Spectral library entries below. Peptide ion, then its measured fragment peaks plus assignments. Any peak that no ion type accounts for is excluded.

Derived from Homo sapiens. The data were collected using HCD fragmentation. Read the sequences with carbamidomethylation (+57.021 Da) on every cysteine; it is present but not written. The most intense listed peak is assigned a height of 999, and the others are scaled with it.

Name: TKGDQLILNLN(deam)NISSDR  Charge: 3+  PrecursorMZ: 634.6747
112.087 = 44 immonium R-NH3
158.092 = 115 y1-NH3
175.119 = 720 y1
273.119 = 107 y2-NH3
290.145 = 43 y2
315.166 = 44 internal NIS
343.161 = 92 internal NLN(deam)
360.151 = 86 y3-NH3
377.178 = 101 y3
447.183 = 142 y4-NH3
464.209 = 357 y4
577.294 = 258 y5
673.326 = 69 y6-H2O
674.310 = 145 y6-NH3
691.336 = 999 y6
788.352 = 102 y7-H2O
789.337 = 178 y7-NH3
806.363 = 882 y7
919.447 = 214 y8
1016.464 = 106 y9-NH3
1033.490 = 216 y9
1129.549 = 84 y10-NH3
1146.574 = 133 y10
Assignment confidence: 0.90

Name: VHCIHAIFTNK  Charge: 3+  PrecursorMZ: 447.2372
110.072 = 921 immonium H
120.081 = 359 immonium F
129.102 = 999 y1-H2O
130.086 = 348 y1-NH3
131.082 = 243 y2²⁺
147.113 = 486 y1
209.140 = 208 a2
237.134 = 499 b2
244.128 = 113 y2-NH3
261.156 = 324 y2
324.157 = 428 b5²⁺
359.676 = 218 b6²⁺
362.206 = 202 y3
397.165 = 116 b3
411.181 = 188 internal HCI
414.213 = 417 y10³⁺
415.728 = 112 y7²⁺
416.220 = 219 b7²⁺
482.221 = 149 internal CIHA
509.272 = 356 y4
548.243 = 102 internal HCIH
552.285 = 282 y9²⁺
620.811 = 258 y10²⁺
622.356 = 207 y5
693.392 = 189 y6
718.345 = 173 b6
830.449 = 134 y7
Assignment confidence: 0.99

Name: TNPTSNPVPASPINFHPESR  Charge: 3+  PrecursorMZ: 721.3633
110.072 = 68 immonium H
120.081 = 25 immonium F
169.134 = 84 internal PV-CO
171.113 = 31 internal PT-CO
197.129 = 51 internal PV
199.108 = 89 internal PT
212.103 = 21 internal NP
216.098 = 168 b2
256.129 = 77 internal PAS
262.151 = 90 y2
299.134 = 25 internal SNP
311.171 = 31 internal NPV
364.162 = 18 internal HPE
396.188 = 24 b4-H2O
397.172 = 27 b4-NH3
398.204 = 28 internal SNPV
400.183 = 155 internal NPTS
483.221 = 29 b5-H2O
488.247 = 189 y4
548.781 = 133 y9²⁺
583.290 = 22 y10-H2O²⁺
592.297 = 146 y10²⁺
596.305 = 51 internal PTSNPV
597.264 = 64 b6-H2O
615.274 = 55 b6
625.306 = 78 y5
649.663 = 483 y18³⁺
667.338 = 26 y12-H2O²⁺
676.343 = 999 y12²⁺
715.691 = 23 prec-NH3³⁺
725.877 = 62 y13²⁺
772.375 = 26 y6
774.404 = 306 y14²⁺
811.398 = 20 b8
831.425 = 62 y15²⁺
874.939 = 23 y16²⁺
886.419 = 101 y7
973.991 = 104 y18²⁺
974.495 = 153 y18²⁺ isotope
1096.557 = 167 y9
1183.590 = 27 y10
1351.677 = 320 y12
Assignment confidence: 0.99

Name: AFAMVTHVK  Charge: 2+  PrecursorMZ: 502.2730
110.071 = 71 immonium H
120.081 = 812 immonium F
129.102 = 35 y1-H2O
130.086 = 36 y1-NH3
147.113 = 56 y1
173.128 = 34 internal VT-CO
175.090 = 68 internal AM-CO
191.118 = 999 a2
201.124 = 19 internal VT
203.085 = 51 internal AM
209.140 = 36 internal HV-CO
219.112 = 607 b2
237.134 = 80 internal HV
239.114 = 75 internal TH
246.181 = 61 y2
290.149 = 243 b3
320.170 = 31 internal VTH-H2O
338.182 = 149 internal VTH
357.702 = 42 y6²⁺
383.239 = 157 y3
393.223 = 45 y7²⁺
437.250 = 61 internal VTHV
466.754 = 37 y8²⁺
469.222 = 64 internal MVTH
484.287 = 268 y4
565.343 = 21 y5-H2O
583.355 = 343 y5
714.396 = 417 y6
767.425 = 30 y7-H2O
785.432 = 759 y7
932.502 = 23 y8
Assignment confidence: 0.99